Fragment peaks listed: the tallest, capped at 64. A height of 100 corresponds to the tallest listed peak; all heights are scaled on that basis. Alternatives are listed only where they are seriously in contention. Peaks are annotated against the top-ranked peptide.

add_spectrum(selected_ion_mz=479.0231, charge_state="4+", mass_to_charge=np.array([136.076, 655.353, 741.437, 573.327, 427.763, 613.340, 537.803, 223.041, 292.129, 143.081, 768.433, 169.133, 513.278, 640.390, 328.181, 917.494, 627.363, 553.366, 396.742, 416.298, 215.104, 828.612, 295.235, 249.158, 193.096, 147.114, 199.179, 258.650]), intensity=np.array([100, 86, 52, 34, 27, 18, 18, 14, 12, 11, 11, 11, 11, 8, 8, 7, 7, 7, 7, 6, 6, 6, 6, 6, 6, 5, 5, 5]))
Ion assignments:
147.114  y1+ +K
416.298  y3+ +LR
553.366  y4+ +H
640.390  y5+ +S
741.437  y6+ +T
427.763  y7++ +I
537.803  y9++ +GY
573.327  y10++ +A
143.081  b1+ +(carb)-V
655.353  b5+
328.181  b5++
768.433  b6+ +L
292.129  internal-AGY
513.278  internal-LRNE
136.076  imm Y
Assignment: (carb)-VLRNELAGYITSHLRK
How sure: fairly confident
Molecular formula: C84H141N27O24; Calculated monoisotopic mass: 1912.0643 Da; Mass error: -0.5 ppm; Matched intensity: 79%; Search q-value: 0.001; Protein: 30S ribosomal protein S17e (rps17e, A0A060HI72); Protein positions: 40-55

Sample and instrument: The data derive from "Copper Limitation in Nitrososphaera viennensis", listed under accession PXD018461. The sample was prepared from Nitrososphaera viennensis EN76. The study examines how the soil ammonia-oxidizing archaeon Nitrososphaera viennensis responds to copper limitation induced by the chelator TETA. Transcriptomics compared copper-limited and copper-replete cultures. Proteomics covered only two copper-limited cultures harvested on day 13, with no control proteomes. Sample conditions: strain: EN76; material: cells; treatment: copper limitation (TETA chelator); time: 13 days; extract: TRIzol protein extract. Digestion enzyme: trypsin. Acquisition was done on Q Exactive Plus. Fragment peaks have been charge-reduced to 1+ wherever their charge could be determined.